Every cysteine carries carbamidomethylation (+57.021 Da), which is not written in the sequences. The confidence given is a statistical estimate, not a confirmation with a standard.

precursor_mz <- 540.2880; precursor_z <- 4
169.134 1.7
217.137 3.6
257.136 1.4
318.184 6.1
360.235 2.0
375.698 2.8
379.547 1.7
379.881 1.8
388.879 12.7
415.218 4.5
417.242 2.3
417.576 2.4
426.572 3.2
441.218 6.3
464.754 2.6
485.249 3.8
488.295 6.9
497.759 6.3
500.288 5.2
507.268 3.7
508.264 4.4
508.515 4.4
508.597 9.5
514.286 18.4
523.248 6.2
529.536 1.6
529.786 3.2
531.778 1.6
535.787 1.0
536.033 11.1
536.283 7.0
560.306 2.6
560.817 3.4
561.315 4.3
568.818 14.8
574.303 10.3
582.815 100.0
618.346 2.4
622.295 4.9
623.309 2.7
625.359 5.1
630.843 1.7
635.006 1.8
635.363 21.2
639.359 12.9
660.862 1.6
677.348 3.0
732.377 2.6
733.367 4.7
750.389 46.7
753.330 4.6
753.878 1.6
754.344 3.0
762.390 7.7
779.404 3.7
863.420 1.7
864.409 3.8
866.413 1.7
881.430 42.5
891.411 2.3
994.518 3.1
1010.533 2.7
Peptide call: (carb)-GRVETSRVVHIMDFQRGK
Reliability: 99%
PTMs: carbamylation on the N-terminus; Chemical formula: C91H152N32O27S; Theoretical neutral mass: 2157.1225 Da; Bond coverage: 11 of 17; Source protein: Matrin-3 (MATR3, P43243); Position in protein: 392-409; Residues whose order the peaks leave open: G1-R2, V3-E4, T5-R7, R16-K18
Fragment matches: 582.82 is b(10)++; 750.39 is y(6); 881.43 is y(7); 635.36 is y(5); 514.29 is b(9)++; 639.36 is b(11)++; 388.88 is b(10)+++; 536.03 is prec-NH3++++; 574.30 is b(10)-NH3++; 508.60 is b(13)+++; 762.39 is b(13)++; 536.28 is prec-NH3++++ 13C; 488.30 is y(4); 441.22 is y(7)++; 497.76 is y(8)++; 318.18 is y(5)++; 733.37 is y(6)-NH3; 415.22 is b(7)++; 864.41 is y(7)-NH3; 485.25 is b(4); 426.57 is b(11)+++; 994.52 is y(8); 375.70 is y(6)++; 1010.53 is b(9)-NH3; 464.75 is b(8)++; 732.38 is y(6)-H2O; 360.24 is y(3); 863.42 is y(7)-H2O; 630.84 is b(11)-NH3++; 753.88 is b(13)-NH3++; 257.14 is b(2); 535.79 is prec-H2O++++

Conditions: Species sampled: Homo sapiens. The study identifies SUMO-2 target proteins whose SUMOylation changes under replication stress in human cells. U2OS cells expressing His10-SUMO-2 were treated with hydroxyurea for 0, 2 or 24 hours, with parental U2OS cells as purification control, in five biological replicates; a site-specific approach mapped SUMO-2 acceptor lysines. Experimental condition: strain: U2OS; treatment: hydroxyurea; time: 2 h; extract: His10-SUMO-2 conjugate purification (denaturing). For digestion, trypsin was used. The fragmentation method was HCD.